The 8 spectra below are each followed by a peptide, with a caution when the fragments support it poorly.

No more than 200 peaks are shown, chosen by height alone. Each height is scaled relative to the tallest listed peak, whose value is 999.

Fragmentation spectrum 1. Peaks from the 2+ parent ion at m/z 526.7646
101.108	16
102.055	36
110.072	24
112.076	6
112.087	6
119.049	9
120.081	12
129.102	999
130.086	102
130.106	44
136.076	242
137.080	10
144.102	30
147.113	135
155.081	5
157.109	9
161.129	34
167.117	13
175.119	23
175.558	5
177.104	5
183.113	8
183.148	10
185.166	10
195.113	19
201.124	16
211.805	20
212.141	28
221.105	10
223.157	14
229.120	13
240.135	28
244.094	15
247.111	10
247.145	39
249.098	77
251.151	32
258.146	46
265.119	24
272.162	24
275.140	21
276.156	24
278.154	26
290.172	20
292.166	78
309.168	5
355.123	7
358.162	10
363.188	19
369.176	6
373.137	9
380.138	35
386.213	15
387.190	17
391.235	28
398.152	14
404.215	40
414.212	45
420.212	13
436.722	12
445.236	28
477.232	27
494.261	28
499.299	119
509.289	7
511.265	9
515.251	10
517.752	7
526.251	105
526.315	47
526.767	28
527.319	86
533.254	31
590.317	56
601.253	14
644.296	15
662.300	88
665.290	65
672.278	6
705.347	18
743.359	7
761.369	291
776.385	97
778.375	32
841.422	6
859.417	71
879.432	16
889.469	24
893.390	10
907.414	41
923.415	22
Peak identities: 147.11 (y(1)+ +K), 290.17 (y(2)+ +E[+14.0157]), 404.22 (y(3)+ +N), 533.25 (y(4)+ +E), 662.30 (y(5)+ +E), 761.37 (y(6)+ +V), 889.47 (y(7)+ +K), 445.24 (y(7)++), 292.17 (b(2)+ +YK), 391.24 (b(3)+ +V), 129.10 (y(1)-H2O+), 130.09 (y(1)-NH3+), 272.16 (y(2)-H2O+), 387.19 (y(3)-NH3+), 515.25 (y(4)-H2O+), 644.30 (y(5)-H2O+), 743.36 (y(6)-H2O+), 436.72 (y(7)-NH3++), 275.14 (b(2)-NH3+), 526.77 (precursor++), 355.12 (EEN-H2O internal), 358.16 (VEE internal), 373.14 (EEN internal), 101.11 (imm(K)), 102.06 (imm(E)), 136.08 (imm(Y)), 130.11 (y(1)-H2O+ isotope), 137.08 (imm(Y) isotope)
Candidate peptides:
1. YKVEENE[+14.0157]K (0.85)
Elemental formula: C46H73N11O17 | Protein match: Phosphoglucosamine mutase (glmM, O34824) | Location: 382-389

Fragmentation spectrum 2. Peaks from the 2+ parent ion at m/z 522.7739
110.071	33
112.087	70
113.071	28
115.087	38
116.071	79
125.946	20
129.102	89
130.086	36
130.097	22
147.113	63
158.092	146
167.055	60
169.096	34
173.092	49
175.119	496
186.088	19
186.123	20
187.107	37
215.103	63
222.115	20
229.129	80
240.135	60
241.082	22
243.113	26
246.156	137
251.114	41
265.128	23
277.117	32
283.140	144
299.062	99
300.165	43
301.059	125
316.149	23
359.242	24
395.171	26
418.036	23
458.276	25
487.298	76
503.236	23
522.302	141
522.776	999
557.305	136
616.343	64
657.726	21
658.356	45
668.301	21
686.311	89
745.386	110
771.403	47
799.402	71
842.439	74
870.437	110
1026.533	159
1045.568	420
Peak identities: 175.12 (y(1)+ +R), 246.16 (y(2)+ +A), 359.24 (y(3)+ +I), 487.30 (y(4)+ +Q), 616.34 (y(5)+ +E), 745.39 (y(6)+ +E), 300.17 (b(2)+ +E[+14.0157]R), 686.31 (b(5)+ +EEQ), 799.40 (b(6)+ +I), 870.44 (b(7)+ +A), 158.09 (y(1)-NH3+), 229.13 (y(2)-NH3+), 283.14 (b(2)-NH3+), 668.30 (b(5)-H2O+), 116.07 (a(1)+), 771.40 (a(6)+), 842.44 (a(7)+), 522.78 (precursor++), 112.09 (imm(R-NH3))
Candidate peptides:
1. E[+14.0157]REEQIAR (0.45)
2. ER[+14.0157]EEQIAR (0.45)
The site of the modification is ambiguous.
Protein match: Glutamate--tRNA ligase (gltX, P22250) | Location: 118-125

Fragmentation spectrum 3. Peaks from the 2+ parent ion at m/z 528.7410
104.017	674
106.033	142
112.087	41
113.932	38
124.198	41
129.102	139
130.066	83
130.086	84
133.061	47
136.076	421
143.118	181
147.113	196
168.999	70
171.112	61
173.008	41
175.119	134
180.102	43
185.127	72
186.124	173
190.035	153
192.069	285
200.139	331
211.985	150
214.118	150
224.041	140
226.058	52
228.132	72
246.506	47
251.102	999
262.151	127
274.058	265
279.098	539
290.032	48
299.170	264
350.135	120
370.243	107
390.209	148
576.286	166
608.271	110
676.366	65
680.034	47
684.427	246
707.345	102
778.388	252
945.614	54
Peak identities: 175.12 (y(1)+ +R), 262.15 (y(2)+ +S), 390.21 (y(3)+ +Q), 707.35 (y(5)+ +VW[+31.9898]), 778.39 (y(6)+ +A), 279.10 (b(2)+ +DY), 350.14 (b(3)+ +A), 251.10 (a(2)+), 112.09 (imm(R-NH3)), 136.08 (imm(Y))
Candidate peptides:
1. DYAVW[+31.9898]QSR (0.80)

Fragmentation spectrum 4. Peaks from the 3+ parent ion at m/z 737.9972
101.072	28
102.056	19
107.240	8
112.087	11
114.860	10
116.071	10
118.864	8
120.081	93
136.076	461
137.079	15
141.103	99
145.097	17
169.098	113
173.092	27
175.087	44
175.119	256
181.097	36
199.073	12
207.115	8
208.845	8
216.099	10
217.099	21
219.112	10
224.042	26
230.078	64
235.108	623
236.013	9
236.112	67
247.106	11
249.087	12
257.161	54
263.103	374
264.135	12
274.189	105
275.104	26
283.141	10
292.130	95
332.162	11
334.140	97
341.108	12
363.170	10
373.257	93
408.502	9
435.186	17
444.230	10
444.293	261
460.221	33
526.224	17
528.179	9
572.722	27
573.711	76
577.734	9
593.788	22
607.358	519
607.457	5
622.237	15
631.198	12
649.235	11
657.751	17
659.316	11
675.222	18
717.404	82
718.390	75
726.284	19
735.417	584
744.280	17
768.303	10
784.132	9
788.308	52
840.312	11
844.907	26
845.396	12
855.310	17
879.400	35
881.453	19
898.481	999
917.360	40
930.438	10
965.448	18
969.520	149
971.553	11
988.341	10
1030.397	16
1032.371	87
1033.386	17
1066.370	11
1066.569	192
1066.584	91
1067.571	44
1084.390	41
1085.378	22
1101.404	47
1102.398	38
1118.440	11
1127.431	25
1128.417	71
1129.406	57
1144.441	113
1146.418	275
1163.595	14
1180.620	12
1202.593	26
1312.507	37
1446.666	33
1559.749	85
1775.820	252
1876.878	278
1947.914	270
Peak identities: 175.12 (y(1)+ +R), 274.19 (y(2)+ +V), 373.26 (y(3)+ +V), 444.29 (y(4)+ +A), 607.36 (y(5)+ +Y), 735.42 (y(6)+ +Q), 898.48 (y(7)+ +Y), 969.52 (y(8)+ +A), 1066.57 (y(9)+ +P), 1180.62 (y(10)+ +N), 263.10 (b(2)+ +DF), 334.14 (b(3)+ +A), 435.19 (b(4)+ +T), 675.22 (b(6)+ +SE[+23.9581]), 788.31 (b(7)+ +L), 1032.37 (b(9)+ +ED), 1146.42 (b(10)+ +N), 257.16 (y(2)-NH3+), 718.39 (y(6)-NH3+), 881.45 (y(7)-NH3+), 1163.60 (y(10)-NH3+), 1128.42 (b(10)-H2O+), 235.11 (a(2)+), 141.10 (PA-CO internal), 145.10 (AT-CO internal), 169.10 (PA internal), 173.09 (AT internal), 219.11 (FA internal), 230.08 (DN internal), 264.14 (YQ-CO internal), 283.14 (NPA internal), 292.13 (YQ internal), 332.16 (PAY internal), 363.17 (AYQ internal), 460.22 (PAYQ internal), 101.07 (imm(Q)), 102.06 (imm(E)), 112.09 (imm(R-NH3)), 120.08 (imm(F)), 136.08 (imm(Y)), 137.08 (imm(Y) isotope), 236.11 (a(2)+ isotope), 1067.57 (y(9)+ isotope)
Candidate peptides:
1. DFATSELEDNPAYQYAVVR plus an aluminium ion in place of three protons (+23.958 Da), site not determined (0.90)
Protein match: Glucose-6-phosphate isomerase (pgi, P80860) | Location: 239-257

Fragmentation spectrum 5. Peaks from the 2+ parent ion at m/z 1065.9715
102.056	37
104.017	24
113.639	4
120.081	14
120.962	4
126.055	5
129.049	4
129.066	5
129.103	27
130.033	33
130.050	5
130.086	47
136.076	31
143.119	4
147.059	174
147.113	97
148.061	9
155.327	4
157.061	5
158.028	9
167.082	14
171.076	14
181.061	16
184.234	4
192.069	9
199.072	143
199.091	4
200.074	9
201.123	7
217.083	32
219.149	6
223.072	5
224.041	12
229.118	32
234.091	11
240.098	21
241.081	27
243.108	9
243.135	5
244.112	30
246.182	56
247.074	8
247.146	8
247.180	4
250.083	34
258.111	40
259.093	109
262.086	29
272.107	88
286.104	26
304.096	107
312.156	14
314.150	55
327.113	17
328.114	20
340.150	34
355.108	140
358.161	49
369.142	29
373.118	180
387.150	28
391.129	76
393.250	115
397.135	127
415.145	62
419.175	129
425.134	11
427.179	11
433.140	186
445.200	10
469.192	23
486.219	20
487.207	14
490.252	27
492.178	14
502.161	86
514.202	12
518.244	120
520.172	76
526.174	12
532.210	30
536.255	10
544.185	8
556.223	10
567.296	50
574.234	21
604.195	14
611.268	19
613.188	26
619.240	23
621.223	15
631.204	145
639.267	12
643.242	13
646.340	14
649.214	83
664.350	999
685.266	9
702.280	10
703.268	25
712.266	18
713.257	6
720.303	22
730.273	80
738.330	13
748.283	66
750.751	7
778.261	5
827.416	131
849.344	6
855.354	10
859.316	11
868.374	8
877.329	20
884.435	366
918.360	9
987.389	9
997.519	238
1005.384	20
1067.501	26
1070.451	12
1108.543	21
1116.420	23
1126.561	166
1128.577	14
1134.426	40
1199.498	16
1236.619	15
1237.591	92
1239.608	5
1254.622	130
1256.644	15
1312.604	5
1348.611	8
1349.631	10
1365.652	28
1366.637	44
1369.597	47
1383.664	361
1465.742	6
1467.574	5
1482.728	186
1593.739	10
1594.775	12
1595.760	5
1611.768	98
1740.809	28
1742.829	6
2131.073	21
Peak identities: 147.11 (y(1)+ +K), 246.18 (y(2)+ +V), 393.25 (y(3)+ +F), 567.30 (y(4)+ +C[+71.0371]), 664.35 (y(5)+ +P), 827.42 (y(6)+ +Y), 884.44 (y(7)+ +G), 997.52 (y(8)+ +L), 1126.56 (y(9)+ +E), 1254.62 (y(10)+ +Q), 1383.66 (y(11)+ +E), 1482.73 (y(12)+ +V), 1611.77 (y(13)+ +E), 1740.81 (y(14)+ +E), 217.08 (b(2)+ +ES), 391.13 (b(3)+ +C[+71.0371]), 520.17 (b(4)+ +E), 649.21 (b(5)+ +E), 748.28 (b(6)+ +V), 877.33 (b(7)+ +E), 1005.38 (b(8)+ +Q), 1134.43 (b(9)+ +E), 129.10 (y(1)-H2O+), 130.09 (y(1)-NH3+), 1108.54 (y(9)-H2O+), 1236.62 (y(10)-H2O+), 1237.59 (y(10)-NH3+), 1365.65 (y(11)-H2O+), 1366.64 (y(11)-NH3+), 199.07 (b(2)-H2O+), 373.12 (b(3)-H2O+), 502.16 (b(4)-H2O+), 631.20 (b(5)-H2O+), 730.27 (b(6)-H2O+), 859.32 (b(7)-H2O+), 1116.42 (b(9)-H2O+), 102.06 (a(1)+), 492.18 (a(4)+), 621.22 (a(5)+), 201.12 (EV-CO internal), 219.15 (FV-CO internal), 229.12 (EV internal), 234.09 (SC[+71.0371]-CO internal), 240.10 (EQ-H2O internal), 241.08 (EE-H2O internal), 243.14 (EL internal), 244.11 (PC[+71.0371]-CO internal), 247.15 (FV internal), 258.11 (EQ internal), 259.09 (EE internal), 262.09 (SC[+71.0371] internal), 272.11 (PC[+71.0371] internal), 304.10 (C[+71.0371]E internal), 340.15 (EEV-H2O internal), 358.16 (EEV internal), 369.14 (EQE-H2O internal), 387.15 (EQE internal), 419.18 (PC[+71.0371]F internal), 433.14 (C[+71.0371]EE internal), 486.22 (EVEQ internal), 487.21 (EEVE internal), 518.24 (PC[+71.0371]FV internal), 532.21 (C[+71.0371]EEV internal), 120.08 (imm(F)), 136.08 (imm(Y)), 200.07 (b(2)-H2O+ isotope)
Candidate peptides:
1. ESC[+71.0371]EEVEQELGYPC[+71.0371]FVK (0.90)

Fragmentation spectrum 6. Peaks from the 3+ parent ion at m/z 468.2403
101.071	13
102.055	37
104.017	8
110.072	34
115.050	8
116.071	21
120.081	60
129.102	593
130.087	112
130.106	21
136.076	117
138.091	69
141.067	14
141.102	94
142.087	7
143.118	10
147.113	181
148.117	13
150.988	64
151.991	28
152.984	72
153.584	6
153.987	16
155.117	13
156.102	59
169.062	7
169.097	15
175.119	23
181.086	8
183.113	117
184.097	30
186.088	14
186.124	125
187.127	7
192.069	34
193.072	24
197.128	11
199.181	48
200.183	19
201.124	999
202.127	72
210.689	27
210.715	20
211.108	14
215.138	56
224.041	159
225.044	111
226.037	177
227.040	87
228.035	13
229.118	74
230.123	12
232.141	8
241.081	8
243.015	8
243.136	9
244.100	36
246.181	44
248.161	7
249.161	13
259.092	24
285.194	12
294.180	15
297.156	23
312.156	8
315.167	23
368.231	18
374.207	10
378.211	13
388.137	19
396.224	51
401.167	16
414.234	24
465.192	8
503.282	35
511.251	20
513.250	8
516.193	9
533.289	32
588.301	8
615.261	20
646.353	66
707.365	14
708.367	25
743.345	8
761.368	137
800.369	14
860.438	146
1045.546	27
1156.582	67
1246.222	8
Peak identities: 147.11 (y(1)+ +K), 246.18 (y(2)+ +V), 503.28 (y(4)+ +EQ), 761.37 (y(6)+ +DE[+14.0157]), 860.44 (y(7)+ +V), 1045.55 (y(9)+ +GK), 229.12 (b(2)+ +DL), 129.10 (y(1)-H2O+), 130.09 (y(1)-NH3+), 1156.58 (y(10)-H2O+), 211.11 (b(2)-H2O+), 201.12 (a(2)+), 186.12 (GK internal), 215.14 (LE-CO internal), 241.08 (DE[+14.0157]-H2O internal), 243.14 (LE internal), 259.09 (DE[+14.0157] internal), 285.19 (GKV internal), 297.16 (EGK-H2O internal), 315.17 (EGK internal), 388.14 (DE[+14.0157]E internal), 401.17 (E[+14.0157]EQ internal), 414.23 (EGKV internal), 516.19 (DE[+14.0157]EQ internal), 101.07 (imm(Q)), 102.06 (imm(E)), 130.11 (y(1)-H2O+ isotope), 148.12 (y(1)+ isotope), 187.13 (GK internal isotope), 202.13 (a(2)+ isotope), 230.12 (b(2)+ isotope)
Candidate peptides:
1. DLEGKVDE[+14.0157]EQVK (0.80)
2. DLEGKVD[+14.0157]EEQVK (0.05)
The site of the modification is ambiguous.
Protein match: Chaperone protein DnaK (dnaK, P17820) | Location: 522-533

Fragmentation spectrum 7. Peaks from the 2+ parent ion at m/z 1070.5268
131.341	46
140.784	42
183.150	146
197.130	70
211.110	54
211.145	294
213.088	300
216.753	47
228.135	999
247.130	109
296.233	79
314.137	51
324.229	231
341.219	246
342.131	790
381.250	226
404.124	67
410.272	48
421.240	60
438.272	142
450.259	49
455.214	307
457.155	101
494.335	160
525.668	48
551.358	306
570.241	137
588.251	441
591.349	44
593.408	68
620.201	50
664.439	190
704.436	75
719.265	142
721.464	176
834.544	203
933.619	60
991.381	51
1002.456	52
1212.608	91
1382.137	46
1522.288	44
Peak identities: 247.13 (y(2)+ +ID), 588.25 (y(5)+ +PDE), 991.38 (y(8)+ +NC[+71.0371]D), 228.14 (b(2)+ +LN), 341.22 (b(3)+ +I), 438.27 (b(4)+ +P), 551.36 (b(5)+ +I), 664.44 (b(6)+ +I), 721.46 (b(7)+ +G), 834.54 (b(8)+ +I), 933.62 (b(9)+ +V), 570.24 (y(5)-H2O+), 211.11 (b(2)-NH3+), 421.24 (b(4)-NH3+), 704.44 (b(7)-NH3+), 183.15 (IP-CO internal), 211.15 (IP internal), 213.09 (DP internal), 324.23 (IPI internal), 342.13 (PDE internal), 381.25 (PIIG internal), 404.12 (NC[+71.0371]D internal), 455.21 (PDEI internal), 457.16 (DPDE internal), 494.34 (PIIGI internal), 593.41 (PIIGIV internal)
Candidate peptides:
1. LNIPIIGIVDTNC[+71.0371]DPDEID (0.90)
Protein match: Small ribosomal subunit protein uS2 (rpsB, P21464) | Location: 179-197

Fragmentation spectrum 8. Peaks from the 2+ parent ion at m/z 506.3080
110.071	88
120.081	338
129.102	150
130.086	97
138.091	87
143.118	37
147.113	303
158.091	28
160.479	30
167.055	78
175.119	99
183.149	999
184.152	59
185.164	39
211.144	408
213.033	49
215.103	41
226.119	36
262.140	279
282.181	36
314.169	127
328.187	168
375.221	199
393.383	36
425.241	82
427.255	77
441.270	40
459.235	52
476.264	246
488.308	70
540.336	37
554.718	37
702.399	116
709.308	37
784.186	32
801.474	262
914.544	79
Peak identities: 147.11 (y(1)+ +K), 262.14 (y(2)+ +D), 375.22 (y(3)+ +L), 488.31 (y(4)+ +I), 702.40 (y(6)+ +DV), 801.47 (y(7)+ +V), 914.54 (y(8)+ +L), 211.14 (b(2)+ +PL), 425.24 (b(4)+ +VD), 129.10 (y(1)-H2O+), 130.09 (y(1)-NH3+), 183.15 (a(2)+), 215.10 (VD internal), 314.17 (VDV internal), 328.19 (LVD internal), 427.26 (LVDV internal), 441.27 (DVIL internal), 184.15 (a(2)+ isotope)
Candidate peptides:
1. PLVDVILDK (0.99)
Elemental formula: C47H82N10O14 | Protein match: 6-phosphogluconate dehydrogenase, NADP(+)-dependent, decarboxylating (gndA, P80859) | Location: 248-256

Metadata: The sample was obtained from Bacillus subtilis subsp. subtilis str. 168. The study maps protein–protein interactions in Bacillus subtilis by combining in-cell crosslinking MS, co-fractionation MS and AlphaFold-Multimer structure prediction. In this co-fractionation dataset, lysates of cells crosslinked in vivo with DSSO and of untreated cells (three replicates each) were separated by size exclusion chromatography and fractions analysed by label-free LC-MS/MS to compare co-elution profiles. Cleavage enzyme: trypsin. The spectra were recorded on Q Exactive.